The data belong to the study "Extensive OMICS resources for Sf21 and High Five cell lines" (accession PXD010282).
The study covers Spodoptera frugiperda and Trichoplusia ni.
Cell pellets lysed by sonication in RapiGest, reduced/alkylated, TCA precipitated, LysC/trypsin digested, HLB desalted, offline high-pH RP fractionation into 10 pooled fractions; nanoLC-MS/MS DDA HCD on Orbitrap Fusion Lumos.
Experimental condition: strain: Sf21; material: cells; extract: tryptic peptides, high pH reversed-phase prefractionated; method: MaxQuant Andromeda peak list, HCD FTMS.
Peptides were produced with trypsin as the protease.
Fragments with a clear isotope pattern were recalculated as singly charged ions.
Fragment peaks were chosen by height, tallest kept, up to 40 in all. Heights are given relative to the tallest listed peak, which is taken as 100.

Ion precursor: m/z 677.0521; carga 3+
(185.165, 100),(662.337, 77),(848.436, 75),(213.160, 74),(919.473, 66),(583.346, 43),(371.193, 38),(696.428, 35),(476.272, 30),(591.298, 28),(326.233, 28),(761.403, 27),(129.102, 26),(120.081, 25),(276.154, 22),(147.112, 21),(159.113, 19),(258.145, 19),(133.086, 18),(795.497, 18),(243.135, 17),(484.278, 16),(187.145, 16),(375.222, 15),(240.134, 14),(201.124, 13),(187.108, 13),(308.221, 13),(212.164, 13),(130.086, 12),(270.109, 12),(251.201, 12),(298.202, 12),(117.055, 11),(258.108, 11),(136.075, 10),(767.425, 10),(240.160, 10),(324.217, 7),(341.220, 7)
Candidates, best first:
#1 LVLEQIVTTIASVADTVEK (very high)
PTMs: none
Molecular formula: C90H157N21O31
Share of listed intensity explained: 80%
Neutral mass: 2028.134 Da
Order not fixed by the main ion series: L1-V2, L3-Q5, T8-I10
Fragment matches: 129.10 (y_1-H2O) | 130.09 (y_1-NH3) | 147.11 (y_1) | 159.11 (internal SV-CO) | 185.17 (a_2) | 187.11 (internal SV) | 201.12 (internal VT) | 213.16 (b_2) | 243.14 (internal LE) | 258.11 (internal EQ) | 258.15 (y_2-H2O) | 276.15 (y_2) | 341.22 (internal QIV) | 371.19 (internal LEQ) | 375.22 (y_3) | 476.27 (y_4) | 484.28 (internal LEQI) | 583.35 (b_5) | 591.30 (y_5) | 662.34 (y_6) | 696.43 (b_6) | 761.40 (y_7) | 795.50 (b_7) | 848.44 (y_8) | 919.47 (y_9)